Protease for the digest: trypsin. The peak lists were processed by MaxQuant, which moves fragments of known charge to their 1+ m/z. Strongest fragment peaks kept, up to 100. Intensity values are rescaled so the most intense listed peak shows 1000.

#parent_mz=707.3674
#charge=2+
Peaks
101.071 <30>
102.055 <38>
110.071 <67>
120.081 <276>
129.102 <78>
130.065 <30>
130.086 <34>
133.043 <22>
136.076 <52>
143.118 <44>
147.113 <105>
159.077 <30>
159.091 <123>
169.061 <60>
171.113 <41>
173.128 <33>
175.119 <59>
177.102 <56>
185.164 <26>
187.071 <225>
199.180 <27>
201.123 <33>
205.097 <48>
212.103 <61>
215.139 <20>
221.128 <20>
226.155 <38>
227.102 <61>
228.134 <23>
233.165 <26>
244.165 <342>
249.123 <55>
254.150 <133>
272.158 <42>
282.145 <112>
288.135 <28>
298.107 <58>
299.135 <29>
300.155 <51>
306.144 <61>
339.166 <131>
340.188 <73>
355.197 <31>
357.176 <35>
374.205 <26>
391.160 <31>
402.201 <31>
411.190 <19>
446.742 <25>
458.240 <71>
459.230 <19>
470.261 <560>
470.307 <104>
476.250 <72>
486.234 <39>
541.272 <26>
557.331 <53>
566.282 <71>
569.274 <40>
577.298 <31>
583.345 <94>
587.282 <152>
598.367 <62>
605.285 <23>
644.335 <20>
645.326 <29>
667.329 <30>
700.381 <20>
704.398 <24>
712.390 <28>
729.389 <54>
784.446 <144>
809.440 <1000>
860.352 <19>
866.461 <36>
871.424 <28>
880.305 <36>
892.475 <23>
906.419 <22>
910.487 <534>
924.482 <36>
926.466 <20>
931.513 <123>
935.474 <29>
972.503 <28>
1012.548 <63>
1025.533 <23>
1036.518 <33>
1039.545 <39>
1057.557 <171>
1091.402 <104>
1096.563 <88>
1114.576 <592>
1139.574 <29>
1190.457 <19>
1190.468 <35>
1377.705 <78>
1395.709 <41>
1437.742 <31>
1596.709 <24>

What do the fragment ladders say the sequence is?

The 2+ precursor at m/z 707.3674 corresponds to a neutral mass of 1412.720 Da.

Here is the y series, read from the C-terminus and starting from water plus a proton (19.018):
y1 147.113: +128.095 = K
y2 244.165: +97.052 = P
y4 470.261: +226.096 = a mass that would fit E + P
y5 583.345: +113.084 = L/I
y6 712.390: +129.045 = E
y7 809.440: +97.050 = P
y8 910.487: +101.047 = T
y9 1057.557: +147.070 = F
y10 1114.576: +57.019 = G
The last y ion falls 299.15 short of MH+, which corresponds to a mass that would fit L/I + W

b ions read from the N-terminal end; the starting point is a proton (1.007):
b? 187.071: +186.064 = a mass that would fit W, or A + D, or E + G
b? 300.155: +113.084 = L/I
b? 357.176: +57.021 = G

Sequence with mass gaps: <gap 186.064>LGFTPEL<gap 226.096>PK. I and L are not distinguished.

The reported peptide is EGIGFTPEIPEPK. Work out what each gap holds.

EG weighs 186.064, for the gap of 186.064.
PE weighs 226.095, for the gap of 226.096.
Whole peptide: calculated 1412.719 Da, measured 1412.720.

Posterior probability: 0.99
Ions assigned: a1 at 102.06, Imm-F at 120.08, y1-H2O at 129.10, y1-NH3 at 130.09, GI-CO internal at 143.12, y1 at 147.11, a2 at 159.08, b2-H2O at 169.06, GI internal at 171.11, GF-CO internal at 177.10, b2 at 187.07, GF internal at 205.10, FT-CO internal at 221.13, y2-H2O at 226.16, PE internal at 227.10, GIG internal at 228.13, y2 at 244.17, FT internal at 249.12, a3 at 272.16, b3-H2O at 282.15, GFT-H2O internal at 288.14, b3 at 300.16, GFT internal at 306.14, b4-H2O at 339.17, PEI internal at 340.19, y3-H2O at 355.20, b4 at 357.18, y8-H2O++ at 446.74, y4 at 470.26, b5-H2O at 486.23, PEIPE internal at 566.28, y5 at 583.35, b6-H2O at 587.28, y6 at 712.39, y7 at 809.44, y8-H2O at 892.48, y8 at 910.49, b9-H2O at 926.47, y9-H2O at 1039.55, y9 at 1057.56, y10-H2O at 1096.56, y10 at 1114.58